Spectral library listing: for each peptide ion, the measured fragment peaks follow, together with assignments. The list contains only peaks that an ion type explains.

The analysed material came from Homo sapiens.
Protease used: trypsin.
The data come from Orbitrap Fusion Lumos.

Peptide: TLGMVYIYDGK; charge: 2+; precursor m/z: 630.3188
129.102	4	y1-H2O
130.086	1	y1-NH3
136.075	4	Imm-Y
147.112	2	y1
161.074	2	int GM-CO
186.124	2	y2-H2O
187.144	100	a2
189.068	3	int GM
197.129	1	b2-H2O
203.121	1	int MV-CO
204.134	10	y2
215.139	18	b2
231.117	1	int MV
235.143	1	int VY-CO
249.160	3	int YI-CO
254.150	3	b3-H2O
263.138	2	int VY
272.160	21	b3
277.155	3	int YI
288.137	6	int GMV
319.161	10	y3
375.206	1	a4
376.220	2	int VYI
403.201	4	b4
451.201	8	int GMVY
464.213	2	y4-H2O
482.224	23	y4
484.261	2	b5-H2O
502.267	1	b5
555.244	3	int YIYD
577.297	1	y5-H2O
595.308	11	y5
758.370	26	y6
857.438	16	y7
988.481	4	y8
1027.484	1	y9-H2O
1045.499	51	y9
Confidence: firm